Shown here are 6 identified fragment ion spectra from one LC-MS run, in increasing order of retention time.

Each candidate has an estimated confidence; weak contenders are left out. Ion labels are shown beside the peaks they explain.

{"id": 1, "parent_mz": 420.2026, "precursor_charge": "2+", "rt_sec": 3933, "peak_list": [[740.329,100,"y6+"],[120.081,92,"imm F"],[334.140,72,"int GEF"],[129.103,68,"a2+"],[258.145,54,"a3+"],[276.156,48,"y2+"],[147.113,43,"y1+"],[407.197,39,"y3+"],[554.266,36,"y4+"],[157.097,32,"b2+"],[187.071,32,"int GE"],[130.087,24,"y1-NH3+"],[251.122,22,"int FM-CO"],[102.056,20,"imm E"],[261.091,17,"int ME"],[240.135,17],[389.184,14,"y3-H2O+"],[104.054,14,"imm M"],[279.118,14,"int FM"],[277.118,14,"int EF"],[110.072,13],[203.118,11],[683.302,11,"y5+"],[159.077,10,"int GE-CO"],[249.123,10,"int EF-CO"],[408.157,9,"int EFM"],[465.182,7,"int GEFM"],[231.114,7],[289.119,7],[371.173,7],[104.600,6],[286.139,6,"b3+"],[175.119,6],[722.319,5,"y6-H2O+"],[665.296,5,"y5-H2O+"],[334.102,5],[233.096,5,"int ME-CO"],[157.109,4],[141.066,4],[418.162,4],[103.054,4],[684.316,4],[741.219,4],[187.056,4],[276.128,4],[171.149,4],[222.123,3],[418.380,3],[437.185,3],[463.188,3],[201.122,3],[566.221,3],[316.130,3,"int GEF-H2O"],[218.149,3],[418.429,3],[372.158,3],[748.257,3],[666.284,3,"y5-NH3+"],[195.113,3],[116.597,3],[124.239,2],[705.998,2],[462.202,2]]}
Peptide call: VGEFMEK - 0.99
Mods: none; Protein match: Citrate synthase (gltA, A0ABR4RII2); Position in protein: 292-298; Protein's organism: Bordetella bronchiseptica; Measured neutral mass: 838.391 Da

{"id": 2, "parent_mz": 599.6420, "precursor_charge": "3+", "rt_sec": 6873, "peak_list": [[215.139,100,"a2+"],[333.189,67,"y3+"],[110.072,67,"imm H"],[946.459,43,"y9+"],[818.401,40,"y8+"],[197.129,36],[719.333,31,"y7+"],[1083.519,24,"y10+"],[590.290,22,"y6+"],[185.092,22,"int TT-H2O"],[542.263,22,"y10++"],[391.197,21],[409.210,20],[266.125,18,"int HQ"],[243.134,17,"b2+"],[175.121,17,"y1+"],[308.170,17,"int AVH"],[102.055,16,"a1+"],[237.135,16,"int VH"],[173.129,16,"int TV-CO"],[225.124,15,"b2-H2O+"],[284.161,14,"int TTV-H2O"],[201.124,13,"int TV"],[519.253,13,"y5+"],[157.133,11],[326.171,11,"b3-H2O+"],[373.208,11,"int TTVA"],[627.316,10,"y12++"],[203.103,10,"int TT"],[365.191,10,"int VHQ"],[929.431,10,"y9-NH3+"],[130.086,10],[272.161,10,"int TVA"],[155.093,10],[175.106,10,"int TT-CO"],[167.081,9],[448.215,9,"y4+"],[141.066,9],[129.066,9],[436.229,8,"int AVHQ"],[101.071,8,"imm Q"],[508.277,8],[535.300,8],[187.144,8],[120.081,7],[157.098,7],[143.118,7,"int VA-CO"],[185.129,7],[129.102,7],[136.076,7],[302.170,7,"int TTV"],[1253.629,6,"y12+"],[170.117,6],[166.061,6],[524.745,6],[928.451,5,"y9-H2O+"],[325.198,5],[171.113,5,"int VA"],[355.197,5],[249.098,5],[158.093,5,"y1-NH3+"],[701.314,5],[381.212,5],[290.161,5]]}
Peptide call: ELTTVAVHQVEAADGTR - 0.99
Mods: none; Protein match: Cytochrome c1 family protein (L490_4695, A0ABR4RKC3); Position in protein: 168-184; Protein's organism: Bordetella bronchiseptica; Measured neutral mass: 1795.904 Da

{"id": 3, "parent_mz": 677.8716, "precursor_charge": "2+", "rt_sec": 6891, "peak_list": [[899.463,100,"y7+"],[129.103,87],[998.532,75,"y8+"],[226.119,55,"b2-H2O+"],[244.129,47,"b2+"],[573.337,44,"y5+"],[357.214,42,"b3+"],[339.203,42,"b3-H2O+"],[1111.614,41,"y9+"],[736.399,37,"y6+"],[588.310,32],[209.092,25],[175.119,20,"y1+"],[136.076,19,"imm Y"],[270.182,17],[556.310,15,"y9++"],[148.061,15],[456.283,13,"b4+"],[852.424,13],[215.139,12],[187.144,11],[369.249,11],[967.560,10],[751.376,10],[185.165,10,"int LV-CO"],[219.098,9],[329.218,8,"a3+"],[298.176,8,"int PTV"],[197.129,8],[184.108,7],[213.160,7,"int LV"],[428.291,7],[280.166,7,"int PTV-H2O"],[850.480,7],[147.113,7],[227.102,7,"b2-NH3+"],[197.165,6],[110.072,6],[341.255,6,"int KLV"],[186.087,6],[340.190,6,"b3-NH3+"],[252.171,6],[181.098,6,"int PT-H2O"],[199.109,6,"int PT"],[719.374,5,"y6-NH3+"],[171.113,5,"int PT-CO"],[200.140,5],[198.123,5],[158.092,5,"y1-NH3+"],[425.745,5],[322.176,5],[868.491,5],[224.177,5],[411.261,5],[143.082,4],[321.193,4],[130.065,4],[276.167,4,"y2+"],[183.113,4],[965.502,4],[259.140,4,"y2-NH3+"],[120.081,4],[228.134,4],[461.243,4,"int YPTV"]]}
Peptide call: DKLVYYPTVTR - 0.99
Mods: none; Protein match: ferredoxin--NADP(+) reductase (L490_2761, A0ABR4RJ01); Position in protein: 172-182; Protein's organism: Bordetella bronchiseptica; Measured neutral mass: 1353.729 Da

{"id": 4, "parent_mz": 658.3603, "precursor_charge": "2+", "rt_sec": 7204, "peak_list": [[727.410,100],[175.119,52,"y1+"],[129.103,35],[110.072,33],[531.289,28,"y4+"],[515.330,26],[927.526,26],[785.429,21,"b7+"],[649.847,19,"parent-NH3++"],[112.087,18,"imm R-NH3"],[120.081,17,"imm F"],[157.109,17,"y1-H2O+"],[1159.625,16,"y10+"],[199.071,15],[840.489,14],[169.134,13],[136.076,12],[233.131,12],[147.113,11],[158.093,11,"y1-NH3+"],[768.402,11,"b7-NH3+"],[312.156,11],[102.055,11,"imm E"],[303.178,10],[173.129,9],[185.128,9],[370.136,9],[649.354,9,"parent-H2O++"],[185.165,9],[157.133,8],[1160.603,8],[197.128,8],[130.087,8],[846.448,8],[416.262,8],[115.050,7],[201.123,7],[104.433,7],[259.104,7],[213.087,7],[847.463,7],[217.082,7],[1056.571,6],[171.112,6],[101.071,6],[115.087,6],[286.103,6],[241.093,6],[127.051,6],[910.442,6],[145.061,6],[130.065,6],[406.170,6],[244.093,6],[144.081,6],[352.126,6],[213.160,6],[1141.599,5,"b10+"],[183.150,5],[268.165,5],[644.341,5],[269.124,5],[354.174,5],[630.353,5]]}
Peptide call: RPVIGFDINER - 0.90
Mods: none; Measured neutral mass: 1314.706 Da
Likely also present: GGGSESLPDVIQR (2+, m/z 657.84): b2+ 115.050, b4+ 259.104, y2+ 303.178, y3+ 416.262, y4+ 515.330, y5+ 630.353, y6+ 727.410, y7+ 840.489, y8+ 927.526, y9+ 1056.571

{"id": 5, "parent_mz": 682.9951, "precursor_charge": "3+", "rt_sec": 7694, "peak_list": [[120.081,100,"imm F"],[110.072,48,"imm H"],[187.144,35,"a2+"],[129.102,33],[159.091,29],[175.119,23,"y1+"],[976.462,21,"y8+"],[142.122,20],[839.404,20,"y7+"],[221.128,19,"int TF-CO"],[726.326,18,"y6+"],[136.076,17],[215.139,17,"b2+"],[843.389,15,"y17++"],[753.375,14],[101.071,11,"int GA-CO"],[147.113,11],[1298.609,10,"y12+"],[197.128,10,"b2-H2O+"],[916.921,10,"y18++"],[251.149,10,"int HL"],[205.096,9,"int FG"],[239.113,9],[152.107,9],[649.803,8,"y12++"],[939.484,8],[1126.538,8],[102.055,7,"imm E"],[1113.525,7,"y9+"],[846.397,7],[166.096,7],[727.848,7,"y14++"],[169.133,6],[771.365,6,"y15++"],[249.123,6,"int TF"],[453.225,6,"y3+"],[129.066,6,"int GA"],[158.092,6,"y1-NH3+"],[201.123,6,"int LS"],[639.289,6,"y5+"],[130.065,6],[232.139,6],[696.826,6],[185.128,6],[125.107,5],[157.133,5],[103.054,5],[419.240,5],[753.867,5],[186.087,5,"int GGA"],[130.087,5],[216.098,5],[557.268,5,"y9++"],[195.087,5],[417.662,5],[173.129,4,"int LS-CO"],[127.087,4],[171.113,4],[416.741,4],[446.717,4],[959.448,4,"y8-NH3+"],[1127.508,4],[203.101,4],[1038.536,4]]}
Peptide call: LTFGSSGVGGAHHLSGEMFR - 0.99
Mods: none; Protein match: Tripartite tricarboxylate transporter family receptor (L490_4666, A0ABR4RK16); Position in protein: 157-176; Protein's organism: Bordetella bronchiseptica; Measured neutral mass: 2045.963 Da

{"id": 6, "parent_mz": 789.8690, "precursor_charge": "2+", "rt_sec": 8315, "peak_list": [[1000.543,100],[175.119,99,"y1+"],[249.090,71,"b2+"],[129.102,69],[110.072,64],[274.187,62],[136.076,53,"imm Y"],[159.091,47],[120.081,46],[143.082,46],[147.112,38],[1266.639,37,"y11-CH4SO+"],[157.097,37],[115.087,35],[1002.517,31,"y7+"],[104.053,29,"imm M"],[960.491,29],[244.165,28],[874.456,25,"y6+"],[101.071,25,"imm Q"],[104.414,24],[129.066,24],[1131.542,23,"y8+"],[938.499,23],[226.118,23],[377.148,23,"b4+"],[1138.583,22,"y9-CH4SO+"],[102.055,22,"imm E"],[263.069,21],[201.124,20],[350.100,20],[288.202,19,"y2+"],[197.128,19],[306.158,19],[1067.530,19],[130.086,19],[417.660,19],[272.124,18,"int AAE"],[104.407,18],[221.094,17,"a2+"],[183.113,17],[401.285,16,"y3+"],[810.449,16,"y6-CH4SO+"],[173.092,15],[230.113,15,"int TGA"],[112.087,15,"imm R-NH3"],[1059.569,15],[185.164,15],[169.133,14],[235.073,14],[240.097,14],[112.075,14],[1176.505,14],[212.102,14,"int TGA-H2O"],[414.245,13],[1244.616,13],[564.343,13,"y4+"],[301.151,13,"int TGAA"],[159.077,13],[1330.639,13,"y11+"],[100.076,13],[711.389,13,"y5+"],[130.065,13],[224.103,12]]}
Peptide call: M[Oxidation]TGAAEQYM[Oxidation]YILR - 0.99
Mods: oxidation on M1 and oxidation on M9; Protein match: Ribonucleoside-diphosphate reductase subunit beta (L490_4200, A0ABR4RJ56); Position in protein: 263-275; Protein's organism: Bordetella bronchiseptica; Measured neutral mass: 1577.723 Da

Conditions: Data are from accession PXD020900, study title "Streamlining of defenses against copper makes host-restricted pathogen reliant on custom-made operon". Source species: Bordetella bronchiseptica. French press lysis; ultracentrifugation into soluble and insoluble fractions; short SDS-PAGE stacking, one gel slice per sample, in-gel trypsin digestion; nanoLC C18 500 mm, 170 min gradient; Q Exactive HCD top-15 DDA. The sample: material: cells; medium: Stainer-Scholte medium. Enzyme used for proteolysis: trypsin. Spectra were acquired on Q Exactive.